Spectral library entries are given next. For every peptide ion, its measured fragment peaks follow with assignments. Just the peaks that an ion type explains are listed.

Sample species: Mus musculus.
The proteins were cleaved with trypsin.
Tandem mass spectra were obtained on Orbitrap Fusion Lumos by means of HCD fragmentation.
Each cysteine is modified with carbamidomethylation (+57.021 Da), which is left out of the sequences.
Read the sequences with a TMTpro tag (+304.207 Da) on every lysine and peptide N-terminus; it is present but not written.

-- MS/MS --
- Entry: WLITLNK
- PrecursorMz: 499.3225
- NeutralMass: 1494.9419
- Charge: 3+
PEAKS
159.091 : 3 W immonium
187.144 : 26 internal-IT-CO
197.129 : 6 internal-IT-H2O
215.139 : 8 internal-IT
228.134 : 2 internal-LN
305.214 : 21 tag ion
451.320 : 32 y1
463.300 : 13 a1
491.294 : 62 b1
548.337 : 12 y2-NH3
565.363 : 69 y2
576.384 : 9 a2
604.378 : 100 b2
678.447 : 14 y3
689.468 : 4 a3
717.463 : 34 b3
762.469 : 3 y4-NH3
779.496 : 10 y4
800.499 : 23 b4-H2O
818.510 : 18 b4
Probability: 98%

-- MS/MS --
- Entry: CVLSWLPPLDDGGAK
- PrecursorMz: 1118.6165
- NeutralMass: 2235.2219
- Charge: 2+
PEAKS
305.215 : 11 tag ion
437.252 : 10 a1
451.321 : 29 y1
465.245 : 33 b1
522.359 : 7 y2
536.321 : 11 a2
538.254 : 10 internal-PPLDD
564.314 : 36 b2
587.327 : 10 y9(2+)
636.401 : 33 y4
649.401 : 7 a3
677.398 : 45 b3
746.421 : 32 b4-H2O
751.429 : 15 y5
764.431 : 50 b4
866.450 : 8 y6
922.518 : 33 a5
932.500 : 25 b5-H2O
950.509 : 33 b5
1035.596 : 7 a6
1045.579 : 7 b6-H2O
1063.593 : 27 b6
1076.594 : 26 y8
1155.638 : 9 y9-H2O
1173.644 : 100 y9
1286.725 : 7 y10
Probability: 99%